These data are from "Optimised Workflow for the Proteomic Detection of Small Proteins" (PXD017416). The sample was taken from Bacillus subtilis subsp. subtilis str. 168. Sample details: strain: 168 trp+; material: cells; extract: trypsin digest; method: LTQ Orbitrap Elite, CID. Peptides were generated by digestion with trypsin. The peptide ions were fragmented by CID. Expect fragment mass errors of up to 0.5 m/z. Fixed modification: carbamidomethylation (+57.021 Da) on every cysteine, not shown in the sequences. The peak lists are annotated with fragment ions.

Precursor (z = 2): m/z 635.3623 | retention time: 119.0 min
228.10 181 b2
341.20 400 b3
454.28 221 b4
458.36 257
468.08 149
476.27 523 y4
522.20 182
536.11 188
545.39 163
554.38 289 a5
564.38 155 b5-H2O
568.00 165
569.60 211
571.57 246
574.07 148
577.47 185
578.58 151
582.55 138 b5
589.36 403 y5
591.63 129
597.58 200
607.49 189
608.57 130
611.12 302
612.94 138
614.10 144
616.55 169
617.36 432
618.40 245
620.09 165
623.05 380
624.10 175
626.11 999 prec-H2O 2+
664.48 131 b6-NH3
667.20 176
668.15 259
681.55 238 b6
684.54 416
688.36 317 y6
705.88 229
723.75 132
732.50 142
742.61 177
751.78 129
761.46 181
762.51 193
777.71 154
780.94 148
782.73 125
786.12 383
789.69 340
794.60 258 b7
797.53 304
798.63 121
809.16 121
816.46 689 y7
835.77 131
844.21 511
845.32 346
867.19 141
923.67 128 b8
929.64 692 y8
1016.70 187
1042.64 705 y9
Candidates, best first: {"NILLQVLEDGR": "almost certain, 99%"}
Modified residues: none | Calculated mass: 1268.7089 Da | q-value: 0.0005 | From protein: Negative regulator of genetic competence ClpC/MecB (clpC, P37571) | Measured neutral mass: 1268.710 Da